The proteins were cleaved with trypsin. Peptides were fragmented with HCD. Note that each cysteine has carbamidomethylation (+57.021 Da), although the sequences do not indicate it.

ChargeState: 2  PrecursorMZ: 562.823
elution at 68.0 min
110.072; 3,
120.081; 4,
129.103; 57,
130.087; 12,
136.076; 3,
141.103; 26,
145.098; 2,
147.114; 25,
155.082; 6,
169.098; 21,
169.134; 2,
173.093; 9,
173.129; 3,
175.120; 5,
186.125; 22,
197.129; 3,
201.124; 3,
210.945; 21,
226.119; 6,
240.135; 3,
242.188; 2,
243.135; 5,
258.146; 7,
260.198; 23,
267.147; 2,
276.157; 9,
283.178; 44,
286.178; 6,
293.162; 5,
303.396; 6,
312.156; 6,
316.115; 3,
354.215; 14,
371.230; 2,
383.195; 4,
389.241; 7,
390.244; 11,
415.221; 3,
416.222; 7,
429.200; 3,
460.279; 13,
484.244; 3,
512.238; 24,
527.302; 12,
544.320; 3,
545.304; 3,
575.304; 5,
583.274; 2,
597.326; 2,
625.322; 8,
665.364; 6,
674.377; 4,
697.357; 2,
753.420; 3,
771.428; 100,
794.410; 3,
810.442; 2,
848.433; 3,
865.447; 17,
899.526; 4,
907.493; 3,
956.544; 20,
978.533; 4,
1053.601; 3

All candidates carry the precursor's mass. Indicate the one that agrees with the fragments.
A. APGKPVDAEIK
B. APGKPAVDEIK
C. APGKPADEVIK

Answer: A

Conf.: firm, 99%
Peak labels:
147.114: y1 +K
260.198: y2 +I
389.241: y3 +E
460.279: y4 +A
575.304: y5 +D
674.377: y6 +V
771.428: y7 +P
899.526: y8 +K
956.544: y9 +G
1053.601: y10 +P
527.302: y10++
169.098: b2 +AP
226.119: b3 +G
354.215: b4 +K
665.364: b7 +PVD
865.447: b9 +AE
978.533: b10 +I
129.103: y1-H2O
130.087: y1-NH3
242.188: y2-H2O
371.230: y3-H2O
753.420: y7-H2O
141.103: a2
155.082: PG internal
169.134: PV-CO internal
186.125: GK internal
197.129: PV internal
243.135: EI internal
283.178: PGK internal
312.156: PVD internal
316.115: DAE internal
383.195: PVDA internal
429.200: DAEI internal
512.238: PVDAE internal
625.322: PVDAEI internal